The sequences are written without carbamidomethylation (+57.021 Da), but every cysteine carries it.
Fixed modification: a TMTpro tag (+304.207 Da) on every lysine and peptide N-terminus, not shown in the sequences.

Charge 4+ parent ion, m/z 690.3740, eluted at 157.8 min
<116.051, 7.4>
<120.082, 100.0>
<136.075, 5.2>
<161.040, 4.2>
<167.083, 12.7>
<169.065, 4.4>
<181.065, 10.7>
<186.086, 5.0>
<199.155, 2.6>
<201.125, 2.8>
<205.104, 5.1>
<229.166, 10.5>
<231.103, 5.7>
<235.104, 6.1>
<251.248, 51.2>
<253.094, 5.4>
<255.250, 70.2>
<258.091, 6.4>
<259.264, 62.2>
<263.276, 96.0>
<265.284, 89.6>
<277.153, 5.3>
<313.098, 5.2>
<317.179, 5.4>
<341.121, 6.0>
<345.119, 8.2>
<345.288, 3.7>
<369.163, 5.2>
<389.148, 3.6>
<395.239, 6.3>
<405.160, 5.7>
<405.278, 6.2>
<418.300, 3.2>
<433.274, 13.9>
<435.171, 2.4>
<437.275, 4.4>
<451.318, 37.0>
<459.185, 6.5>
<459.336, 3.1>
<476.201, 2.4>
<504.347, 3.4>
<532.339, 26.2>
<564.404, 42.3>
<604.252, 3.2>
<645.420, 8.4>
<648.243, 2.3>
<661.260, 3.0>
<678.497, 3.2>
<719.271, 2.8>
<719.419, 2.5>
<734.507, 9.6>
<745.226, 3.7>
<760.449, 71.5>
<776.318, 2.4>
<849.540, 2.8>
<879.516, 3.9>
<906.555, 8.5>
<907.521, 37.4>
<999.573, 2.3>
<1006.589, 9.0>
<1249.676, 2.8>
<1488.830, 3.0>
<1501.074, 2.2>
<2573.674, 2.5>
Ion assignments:
y1 451.318
y2 564.404
y4 734.507
y5 849.540
y6 906.555
b1 433.274
b2 532.339
b3 645.420
b4 760.449
b5 907.521
b6 1006.589
b8 1249.676
a1 405.278
a2 504.347
int. PCF 405.160
int. PCFAQ 604.252
imm(F) 120.082
Sequence: QVLDFVQDPCFAQGDGLIK, 99%
PTMs: only the fixed ones | Molecular formula: C112[13C]14H198N26[15N]4O36S | Calculated mass: 2757.4657 Da | Bond coverage: 12 of 18 | Observed mass: 2757.467 Da

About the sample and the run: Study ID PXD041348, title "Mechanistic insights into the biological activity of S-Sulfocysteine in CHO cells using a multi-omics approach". The sample was taken from Cricetulus griseus. Sample details: run type: fraction series; strain: CHO-K1 GS; material: cells; extract: tryptic peptides, high pH reversed-phase fraction; fraction: fraction 3. Digestion enzyme: trypsin. The mass spectrometer was timsTOF Pro.